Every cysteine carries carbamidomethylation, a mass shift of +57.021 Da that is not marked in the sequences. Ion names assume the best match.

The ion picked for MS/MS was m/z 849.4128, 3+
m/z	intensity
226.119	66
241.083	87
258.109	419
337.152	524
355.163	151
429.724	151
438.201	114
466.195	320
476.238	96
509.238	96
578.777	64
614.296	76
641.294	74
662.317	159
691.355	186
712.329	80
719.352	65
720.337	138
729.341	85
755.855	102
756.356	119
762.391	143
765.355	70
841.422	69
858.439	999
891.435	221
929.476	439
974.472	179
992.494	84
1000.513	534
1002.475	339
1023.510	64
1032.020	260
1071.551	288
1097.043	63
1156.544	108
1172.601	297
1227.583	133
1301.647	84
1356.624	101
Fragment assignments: {"internal PQ": 226.119, "internal QE": 258.109, "b3-H2O": 337.152, "b3": 355.163, "y7 2+": 429.724, "b4-H2O": 466.195, "y4": 476.238, "internal PGPGAE": 509.238, "b11-H2O 2+": 578.777, "b12-H2O 2+": 614.296, "internal PVWEE": 641.294, "y5": 662.317, "internal PVWEEA": 712.329, "b6-H2O": 719.352, "b6-NH3": 720.337, "b14-H2O 2+": 729.341, "b15-NH3 2+": 765.355, "y7": 858.439, "y8": 929.476, "y9": 1000.513, "b9-H2O": 1002.475, "y20-NH3 2+": 1023.510, "y20 2+": 1032.020, "y10": 1071.551, "b11-H2O": 1156.544, "y11": 1172.601, "b12-H2O": 1227.583, "y12": 1301.647, "b13-H2O": 1356.624}
Top candidate: EPQEPREPGPGAETAAAPVWEEAK [0.90]
PTMs: none | Matched intensity: 82% | Backbone bonds with an ion: 10 of 23 | Source protein: Cytosolic 5'-nucleotidase 1A (NT5C1A, Q9BXI3) | Residues: 8-31 | Protein's organism: Homo sapiens | Neutral mass: 2545.217 Da

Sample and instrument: The biological material was derived from Homo sapiens. Proteolysis was carried out with trypsin. The spectra were recorded with HCD fragmentation.